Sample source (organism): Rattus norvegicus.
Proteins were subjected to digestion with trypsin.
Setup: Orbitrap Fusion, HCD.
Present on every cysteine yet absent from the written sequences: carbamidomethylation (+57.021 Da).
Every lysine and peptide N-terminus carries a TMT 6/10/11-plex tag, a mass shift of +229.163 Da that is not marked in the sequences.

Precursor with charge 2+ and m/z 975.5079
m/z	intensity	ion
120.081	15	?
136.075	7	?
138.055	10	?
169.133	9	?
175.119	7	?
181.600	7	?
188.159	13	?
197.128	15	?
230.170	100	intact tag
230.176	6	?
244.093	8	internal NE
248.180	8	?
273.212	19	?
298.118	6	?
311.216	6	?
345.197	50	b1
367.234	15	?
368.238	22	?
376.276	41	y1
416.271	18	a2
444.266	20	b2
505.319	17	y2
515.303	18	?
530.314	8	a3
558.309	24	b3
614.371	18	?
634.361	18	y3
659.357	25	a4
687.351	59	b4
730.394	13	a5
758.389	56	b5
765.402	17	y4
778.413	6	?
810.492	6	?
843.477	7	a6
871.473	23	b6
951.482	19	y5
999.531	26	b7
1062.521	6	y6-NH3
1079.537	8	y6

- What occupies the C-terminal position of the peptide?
  Lysine (K)

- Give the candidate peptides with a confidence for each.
  - DVNEAIQWMEEK [99%]

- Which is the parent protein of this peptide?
  Spectrin alpha chain, erythrocytic 1 (Spta1, D4A678), residues 270 to 281.

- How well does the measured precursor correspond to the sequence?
  The computed m/z is 975.5058; the error is therefore +2.2 ppm.